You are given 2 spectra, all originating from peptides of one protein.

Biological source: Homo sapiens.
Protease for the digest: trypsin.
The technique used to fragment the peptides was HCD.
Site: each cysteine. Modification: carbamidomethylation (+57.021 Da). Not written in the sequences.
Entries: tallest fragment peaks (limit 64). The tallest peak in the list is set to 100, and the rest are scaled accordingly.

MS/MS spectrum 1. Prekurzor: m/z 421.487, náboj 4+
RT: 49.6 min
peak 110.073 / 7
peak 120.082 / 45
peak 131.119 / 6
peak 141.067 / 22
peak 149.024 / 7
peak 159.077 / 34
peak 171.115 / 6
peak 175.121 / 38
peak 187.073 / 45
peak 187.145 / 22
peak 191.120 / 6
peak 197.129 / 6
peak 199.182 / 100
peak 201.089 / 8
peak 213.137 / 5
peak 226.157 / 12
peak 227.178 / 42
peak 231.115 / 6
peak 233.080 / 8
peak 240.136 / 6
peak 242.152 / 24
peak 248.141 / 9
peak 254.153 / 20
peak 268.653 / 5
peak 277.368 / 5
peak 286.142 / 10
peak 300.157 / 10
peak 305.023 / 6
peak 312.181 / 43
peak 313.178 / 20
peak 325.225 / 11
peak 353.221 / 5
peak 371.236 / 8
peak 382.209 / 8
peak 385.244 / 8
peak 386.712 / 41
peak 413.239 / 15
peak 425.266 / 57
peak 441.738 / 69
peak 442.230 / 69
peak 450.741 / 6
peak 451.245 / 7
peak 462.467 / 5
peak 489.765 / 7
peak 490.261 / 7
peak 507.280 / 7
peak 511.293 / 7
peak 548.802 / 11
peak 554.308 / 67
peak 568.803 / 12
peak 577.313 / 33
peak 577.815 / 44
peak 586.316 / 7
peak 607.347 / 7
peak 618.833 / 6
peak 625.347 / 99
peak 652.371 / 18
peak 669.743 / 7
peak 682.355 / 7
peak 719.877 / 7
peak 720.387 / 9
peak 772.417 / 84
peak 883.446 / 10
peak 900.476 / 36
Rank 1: LLGEVGTLQFAELHR - 0.99
Ions assigned:
peak 110.073 / 7 imm H
peak 120.082 / 45 imm F
peak 131.119 / 6 ?
peak 141.067 / 22 int(GT-H2O)
peak 149.024 / 7 ?
peak 159.077 / 34 int(GT)
peak 171.115 / 6 int(LG)
peak 175.121 / 38 y1
peak 187.073 / 45 int(GE)
peak 187.145 / 22 ?
peak 191.120 / 6 ?
peak 197.129 / 6 ?
peak 199.182 / 100 a2
peak 201.089 / 8 int(AE)
peak 213.137 / 5 y3++
peak 226.157 / 12 ?
peak 227.178 / 42 b2
peak 231.115 / 6 ?
peak 233.080 / 8 ?
peak 240.136 / 6 ?
peak 242.152 / 24 int(LQ)
peak 248.141 / 9 ?
peak 254.153 / 20 ?
peak 268.653 / 5 y4-H2O++
peak 277.368 / 5 ?
peak 286.142 / 10 int(GEV)
peak 300.157 / 10 int(LGE)
peak 305.023 / 6 ?
peak 312.181 / 43 y2
peak 313.178 / 20 y5++
peak 325.225 / 11 ?
peak 353.221 / 5 ?
peak 371.236 / 8 ?
peak 382.209 / 8 ?
peak 385.244 / 8 ?
peak 386.712 / 41 y6++
peak 413.239 / 15 b4
peak 425.266 / 57 y3
peak 441.738 / 69 y7-H2O++
peak 442.230 / 69 y7-NH3++
peak 450.741 / 6 y7++
peak 451.245 / 7 ?
peak 462.467 / 5 ?
peak 489.765 / 7 ?
peak 490.261 / 7 ?
peak 507.280 / 7 y8++
peak 511.293 / 7 ?
peak 548.802 / 11 y9-H2O++
peak 554.308 / 67 y4
peak 568.803 / 12 ?
peak 577.313 / 33 y10-H2O++
peak 577.815 / 44 y10-H2O++ M+1
peak 586.316 / 7 y10++
peak 607.347 / 7 ?
peak 618.833 / 6 ?
peak 625.347 / 99 y5
peak 652.371 / 18 b7-H2O
peak 669.743 / 7 ?
peak 682.355 / 7 ?
peak 719.877 / 7 y13-H2O++
peak 720.387 / 9 ?
peak 772.417 / 84 y6
peak 883.446 / 10 y7-NH3
peak 900.476 / 36 y7

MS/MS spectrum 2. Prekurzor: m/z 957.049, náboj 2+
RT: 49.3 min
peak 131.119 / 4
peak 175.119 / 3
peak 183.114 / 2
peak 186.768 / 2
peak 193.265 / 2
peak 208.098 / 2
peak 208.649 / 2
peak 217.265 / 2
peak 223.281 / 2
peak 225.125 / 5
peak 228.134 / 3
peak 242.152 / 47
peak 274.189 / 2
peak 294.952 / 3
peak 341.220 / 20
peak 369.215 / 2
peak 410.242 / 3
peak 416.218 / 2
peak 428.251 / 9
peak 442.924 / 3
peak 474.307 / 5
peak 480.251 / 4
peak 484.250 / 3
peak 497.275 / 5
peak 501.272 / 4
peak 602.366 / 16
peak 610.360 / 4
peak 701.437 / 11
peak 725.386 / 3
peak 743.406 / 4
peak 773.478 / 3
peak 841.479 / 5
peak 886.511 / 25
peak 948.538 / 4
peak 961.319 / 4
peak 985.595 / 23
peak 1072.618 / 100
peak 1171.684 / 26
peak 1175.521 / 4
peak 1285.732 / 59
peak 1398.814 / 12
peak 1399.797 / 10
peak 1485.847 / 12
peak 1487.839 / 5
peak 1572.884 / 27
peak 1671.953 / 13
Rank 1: LQVSSINVSVNAVQTVVR - 0.99
Ions assigned:
peak 131.119 / 4 ?
peak 175.119 / 3 y1
peak 183.114 / 2 ?
peak 186.768 / 2 ?
peak 193.265 / 2 ?
peak 208.098 / 2 ?
peak 208.649 / 2 ?
peak 217.265 / 2 ?
peak 223.281 / 2 ?
peak 225.125 / 5 b2-NH3
peak 228.134 / 3 int(QV)
peak 242.152 / 47 b2
peak 274.189 / 2 y2
peak 294.952 / 3 ?
peak 341.220 / 20 b3
peak 369.215 / 2 ?
peak 410.242 / 3 b4-H2O
peak 416.218 / 2 ?
peak 428.251 / 9 b4
peak 442.924 / 3 ?
peak 474.307 / 5 y4
peak 480.251 / 4 ?
peak 484.250 / 3 ?
peak 497.275 / 5 b5-H2O
peak 501.272 / 4 ?
peak 602.366 / 16 y5
peak 610.360 / 4 b6-H2O
peak 701.437 / 11 y6
peak 725.386 / 3 b7-NH3
peak 743.406 / 4 ?
peak 773.478 / 3 ?
peak 841.479 / 5 b8
peak 886.511 / 25 y8
peak 948.538 / 4 precursor-NH3++
peak 961.319 / 4 ?
peak 985.595 / 23 y9
peak 1072.618 / 100 y10
peak 1171.684 / 26 y11
peak 1175.521 / 4 ?
peak 1285.732 / 59 y12
peak 1398.814 / 12 y13
peak 1399.797 / 10 ?
peak 1485.847 / 12 y14
peak 1487.839 / 5 ?
peak 1572.884 / 27 y15
peak 1671.953 / 13 y16

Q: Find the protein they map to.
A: Platelet-derived growth factor receptor beta (PDGFRB, P09619).

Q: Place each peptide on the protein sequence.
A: LQVSSINVSVNAVQTVVR (209-226), LLGEVGTLQFAELHR (318-332).

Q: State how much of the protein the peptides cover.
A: 3% of the protein: 33 of 1106 residues.